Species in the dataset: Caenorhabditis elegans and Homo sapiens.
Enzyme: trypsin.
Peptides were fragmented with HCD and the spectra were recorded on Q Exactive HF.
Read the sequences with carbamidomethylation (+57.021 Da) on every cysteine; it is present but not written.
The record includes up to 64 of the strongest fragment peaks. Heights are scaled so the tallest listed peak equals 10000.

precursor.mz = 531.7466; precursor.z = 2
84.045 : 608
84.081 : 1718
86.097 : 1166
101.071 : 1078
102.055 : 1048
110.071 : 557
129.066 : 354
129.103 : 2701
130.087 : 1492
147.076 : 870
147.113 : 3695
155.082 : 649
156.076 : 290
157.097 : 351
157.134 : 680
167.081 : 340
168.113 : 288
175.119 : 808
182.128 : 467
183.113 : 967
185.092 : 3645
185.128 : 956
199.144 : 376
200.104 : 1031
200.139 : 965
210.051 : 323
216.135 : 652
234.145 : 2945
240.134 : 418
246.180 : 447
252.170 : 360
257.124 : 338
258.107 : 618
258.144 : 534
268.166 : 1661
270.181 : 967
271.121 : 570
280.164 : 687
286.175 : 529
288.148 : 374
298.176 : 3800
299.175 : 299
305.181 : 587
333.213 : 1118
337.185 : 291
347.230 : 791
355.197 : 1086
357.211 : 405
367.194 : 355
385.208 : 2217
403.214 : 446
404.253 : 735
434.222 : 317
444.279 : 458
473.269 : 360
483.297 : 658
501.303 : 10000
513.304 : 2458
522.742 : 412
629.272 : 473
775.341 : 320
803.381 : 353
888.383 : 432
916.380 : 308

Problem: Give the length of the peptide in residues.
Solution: A total of 9 residues.

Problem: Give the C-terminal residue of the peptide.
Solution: That is lysine (K).

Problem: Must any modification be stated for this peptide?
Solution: Nope.

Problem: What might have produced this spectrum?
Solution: MRPEDGTEK
Confidence: probable, 95%

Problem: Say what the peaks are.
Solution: 147.113 y1; 434.222 y4; 775.341 y7; 288.148 b2; 385.208 b3; 629.272 b5; 916.380 b8; 129.103 y1-H2O; 130.087 y1-NH3; 258.144 y2-H2O; 271.121 b2-NH3; 367.194 b3-H2O; 357.211 a3; 888.383 a8; 522.742 precursor-H2O++; 84.045 immonium E-H2O; 84.081 immonium K-NH3; 102.055 immonium E

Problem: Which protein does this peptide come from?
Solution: Lysine--tRNA ligase (kars-1, Q22099, Caenorhabditis elegans), residues 553 to 561.

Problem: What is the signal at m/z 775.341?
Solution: You are looking at y7 at m/z 775.341, which corresponds to the last 7 residues (PEDGTEK), charge 1+.